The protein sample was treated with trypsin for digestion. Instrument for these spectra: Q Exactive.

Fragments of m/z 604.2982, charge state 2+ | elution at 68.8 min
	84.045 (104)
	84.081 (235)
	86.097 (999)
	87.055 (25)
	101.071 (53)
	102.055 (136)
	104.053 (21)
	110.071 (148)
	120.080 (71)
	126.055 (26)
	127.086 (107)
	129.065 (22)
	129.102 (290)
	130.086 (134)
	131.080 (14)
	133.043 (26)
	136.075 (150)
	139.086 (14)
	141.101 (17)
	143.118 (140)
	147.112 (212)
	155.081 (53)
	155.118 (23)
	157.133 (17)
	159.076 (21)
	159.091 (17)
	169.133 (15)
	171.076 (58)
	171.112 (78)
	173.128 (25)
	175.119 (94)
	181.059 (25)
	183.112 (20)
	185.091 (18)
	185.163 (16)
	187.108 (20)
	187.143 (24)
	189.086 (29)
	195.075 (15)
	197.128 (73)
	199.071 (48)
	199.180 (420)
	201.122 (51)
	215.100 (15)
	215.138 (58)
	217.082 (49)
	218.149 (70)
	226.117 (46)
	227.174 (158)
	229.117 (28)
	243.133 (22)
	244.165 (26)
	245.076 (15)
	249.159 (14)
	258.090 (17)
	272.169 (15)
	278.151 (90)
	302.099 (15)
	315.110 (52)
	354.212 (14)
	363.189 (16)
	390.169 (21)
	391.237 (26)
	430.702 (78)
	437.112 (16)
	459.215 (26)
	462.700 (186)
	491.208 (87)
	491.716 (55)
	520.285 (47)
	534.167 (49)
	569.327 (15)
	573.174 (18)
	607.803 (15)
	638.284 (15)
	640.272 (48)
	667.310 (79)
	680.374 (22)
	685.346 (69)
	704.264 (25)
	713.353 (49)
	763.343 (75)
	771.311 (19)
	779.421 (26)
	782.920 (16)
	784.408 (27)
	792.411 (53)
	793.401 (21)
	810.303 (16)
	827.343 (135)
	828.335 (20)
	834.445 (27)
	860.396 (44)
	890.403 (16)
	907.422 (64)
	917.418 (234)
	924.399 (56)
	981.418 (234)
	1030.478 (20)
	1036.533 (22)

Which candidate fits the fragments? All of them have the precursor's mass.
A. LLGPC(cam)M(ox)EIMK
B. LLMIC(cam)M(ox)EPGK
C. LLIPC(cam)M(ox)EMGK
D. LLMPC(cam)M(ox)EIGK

Answer A: LLGPC(cam)M(ox)EIMK.

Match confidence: 99%
Peak labels: 147.112 -> y1; 278.151 -> y2; 391.237 -> y3; 520.285 -> y4; 667.310 -> y5; 827.343 -> y6; 924.399 -> y7; 462.700 -> y7++; 981.418 -> y8; 491.208 -> y8++; 227.174 -> b2; 129.102 -> y1-H2O; 130.086 -> y1-NH3; 763.343 -> y6-CH4SO; 860.396 -> y7-CH4SO; 430.702 -> y7-CH4SO++; 917.418 -> y8-CH4SO; 459.215 -> y8-CH4SO++; 199.180 -> a2; 127.086 -> int(GP-CO); 143.118 -> int(LG-CO); 155.081 -> int(GP); 171.112 -> int(LG); 215.138 -> int(EI-CO); 243.133 -> int(EI); 258.090 -> int(PC(cam)); 315.110 -> int(GPC(cam)); 390.169 -> int(M(ox)EI); 437.112 -> int(C(cam)M(ox)E); 534.167 -> int(PC(cam)M(ox)E); 84.045 -> E-H2O immonium; 84.081 -> K-NH3 immonium; 86.097 -> L/I immonium; 102.055 -> E immonium; 104.053 -> M immonium; 133.043 -> C(cam) immonium